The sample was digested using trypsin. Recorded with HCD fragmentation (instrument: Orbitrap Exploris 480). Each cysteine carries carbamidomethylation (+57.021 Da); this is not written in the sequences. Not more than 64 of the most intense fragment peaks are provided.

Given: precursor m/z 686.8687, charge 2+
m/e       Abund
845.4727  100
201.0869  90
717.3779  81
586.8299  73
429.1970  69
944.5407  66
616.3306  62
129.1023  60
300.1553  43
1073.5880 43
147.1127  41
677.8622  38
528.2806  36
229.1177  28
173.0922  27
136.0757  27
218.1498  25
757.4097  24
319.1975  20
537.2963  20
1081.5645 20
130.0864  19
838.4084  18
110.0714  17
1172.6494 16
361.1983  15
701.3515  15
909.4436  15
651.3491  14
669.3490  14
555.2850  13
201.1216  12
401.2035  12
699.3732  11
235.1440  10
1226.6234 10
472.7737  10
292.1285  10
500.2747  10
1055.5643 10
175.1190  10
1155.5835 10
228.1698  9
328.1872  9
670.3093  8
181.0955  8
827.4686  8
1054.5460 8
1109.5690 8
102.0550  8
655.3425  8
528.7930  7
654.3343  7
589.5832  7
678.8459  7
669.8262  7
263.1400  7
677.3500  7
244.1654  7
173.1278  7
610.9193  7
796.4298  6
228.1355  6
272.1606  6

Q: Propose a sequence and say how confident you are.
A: AEVEVKTPAETAK (99%)

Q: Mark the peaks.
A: 102.06 [imm E] | 129.10 [y1-H2O] | 130.09 [y1-NH3] | 147.11 [y1] | 173.09 [a2] | 201.09 [b2] | 201.12 [y2-NH3] | 218.15 [y2] | 228.17 [VK internal] | 229.12 [EV internal] | 272.16 [a3] | 300.16 [b3] | 319.20 [y3] | 328.19 [VEV internal] | 401.20 [a4] | 429.20 [b4] | 472.77 [y9++] | 537.30 [y10++] | 586.83 [y11++] | 616.33 [y6] | 651.35 [y12++] | 677.86 [p-H2O++] | 699.37 [y7-H2O] | 717.38 [y7] | 757.41 [b7] | 827.47 [y8-H2O] | 845.47 [y8] | 944.54 [y9] | 1054.55 [b10] | 1055.56 [y10-H2O] | 1073.59 [y10] | 1155.58 [b11] | 1172.65 [y11] | 1226.62 [b12]

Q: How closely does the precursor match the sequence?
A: The theoretical value, m/z 686.8696, yields a relative error of -1.2 ppm.